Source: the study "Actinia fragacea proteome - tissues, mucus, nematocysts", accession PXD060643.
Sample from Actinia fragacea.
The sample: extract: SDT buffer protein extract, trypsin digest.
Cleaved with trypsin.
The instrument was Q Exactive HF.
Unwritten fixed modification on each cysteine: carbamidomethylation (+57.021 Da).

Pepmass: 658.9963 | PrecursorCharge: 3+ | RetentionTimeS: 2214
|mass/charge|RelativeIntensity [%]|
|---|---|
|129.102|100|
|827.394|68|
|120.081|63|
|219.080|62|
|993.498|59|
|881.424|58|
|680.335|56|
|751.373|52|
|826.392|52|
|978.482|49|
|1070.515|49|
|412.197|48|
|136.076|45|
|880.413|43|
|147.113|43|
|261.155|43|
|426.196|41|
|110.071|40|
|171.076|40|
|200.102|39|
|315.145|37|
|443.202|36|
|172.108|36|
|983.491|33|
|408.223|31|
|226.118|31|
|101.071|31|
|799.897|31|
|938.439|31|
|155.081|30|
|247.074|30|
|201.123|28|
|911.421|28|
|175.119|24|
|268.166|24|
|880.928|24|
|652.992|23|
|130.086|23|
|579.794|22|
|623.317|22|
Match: QALTNM(+15.99)GHILEAGGSAFNK
Posterior probability: 99%
Molecular formula: C84H135N25O28S
Calculated mass: 1973.9629 Da
Precursor mass error: +2.1 ppm
Intensity explained: 46%
Cleavages seen: 9 of 18
From protein: 2-iminobutanoate/2-iminopropanoate deaminase-like isoform X2 (LOC116288938, A0A6P8HGF7)
Protein positions: 65-83
Neutral mass: 1973.967 Da
Interpreted peaks: 101.071 -> a1, 110.071 -> imm. H, 120.081 -> imm. F, 129.102 -> y1-H2O, 130.086 -> y1-NH3, 147.113 -> y1, 172.108 -> a2, 200.102 -> b2, 261.155 -> y2, 408.223 -> y3, 426.196 -> b8-H2O++, 623.317 -> y6, 652.992 -> precursor-H2O+++, 680.335 -> y7, 751.373 -> y8, 880.413 -> y9, 993.498 -> y10